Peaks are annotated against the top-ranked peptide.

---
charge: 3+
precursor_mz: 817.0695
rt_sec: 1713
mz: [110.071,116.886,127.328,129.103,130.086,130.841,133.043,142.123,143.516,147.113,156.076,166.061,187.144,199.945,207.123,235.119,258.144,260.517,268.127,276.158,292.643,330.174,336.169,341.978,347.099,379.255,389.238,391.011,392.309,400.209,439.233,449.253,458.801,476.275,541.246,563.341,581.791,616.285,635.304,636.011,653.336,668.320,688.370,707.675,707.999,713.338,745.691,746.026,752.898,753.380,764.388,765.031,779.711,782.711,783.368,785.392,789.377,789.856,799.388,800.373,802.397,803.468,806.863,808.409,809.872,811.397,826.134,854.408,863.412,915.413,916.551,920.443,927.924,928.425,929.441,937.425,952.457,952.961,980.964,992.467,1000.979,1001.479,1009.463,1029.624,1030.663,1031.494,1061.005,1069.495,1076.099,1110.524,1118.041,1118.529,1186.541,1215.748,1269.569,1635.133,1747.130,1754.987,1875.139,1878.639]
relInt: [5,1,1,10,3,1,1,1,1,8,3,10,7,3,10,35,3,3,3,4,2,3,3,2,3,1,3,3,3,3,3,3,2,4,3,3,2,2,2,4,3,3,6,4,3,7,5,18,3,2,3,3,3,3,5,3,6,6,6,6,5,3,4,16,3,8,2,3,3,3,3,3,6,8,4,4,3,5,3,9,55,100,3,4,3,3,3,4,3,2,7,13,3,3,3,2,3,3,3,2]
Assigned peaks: y1 +K at 147.11, y2 +E at 276.16, y3 +L at 389.24, y4 +S at 476.28, y7 +WEE at 920.44, y12 2+ at 802.40, y15 2+ +GNE at 952.46, y16 2+ +P at 1000.98, y17 2+ +H at 1069.50, y18 2+ +P at 1118.04, y18 3+ at 745.69, b4 at 449.25, y1-H2O at 129.10, y1-NH3 at 130.09, y2-H2O at 258.14, y16-NH3 2+ at 992.47, y17-NH3 2+ at 1061.01, a2 at 187.14, p-NH3 3+ at 811.40, internal-TPH at 336.17, internal-PGNEVR at 653.34, imm H at 110.07, y15 2+ 13C at 952.96, y16 2+ 13C at 1001.48
Possible sequences:
- ITPHPGNEVRYHQWEESLEK (prob. 0.99)
PTMs: none; Elemental formula: C109H161N31O34; Theoretical neutral mass: 2448.1822 Da; Intensity explained: 45%; Backbone bonds with an ion: 10 of 19

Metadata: The sample: run type: standard. For these spectra the fragmentation method was HCD. Origin: chemical peptide synthesis.